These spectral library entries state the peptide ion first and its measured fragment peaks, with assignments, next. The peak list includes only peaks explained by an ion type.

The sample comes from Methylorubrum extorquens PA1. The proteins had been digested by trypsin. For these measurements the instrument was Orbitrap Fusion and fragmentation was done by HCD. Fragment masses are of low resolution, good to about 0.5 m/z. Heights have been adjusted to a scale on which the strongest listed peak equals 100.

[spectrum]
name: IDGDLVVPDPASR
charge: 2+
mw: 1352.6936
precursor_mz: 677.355
# m/z (Th), Rel. Int., assignment
175.02, 25, y1
201.10, 14, a2
229.03, 21, b2
373.10, 17, a4
401.17, 53, b4
402.21, 19, b4 iso1
430.16, 81, y4
431.12, 16, y4 iso1
486.32, 9, a5
514.18, 21, b5
642.35, 67, y6
643.39, 16, y6 iso1
668.32, 10, precursor-18^2
712.31, 15, b7
741.47, 100, y7
742.39, 17, y7 iso1
840.55, 39, y8
953.64, 11, y9
Confidence: 99%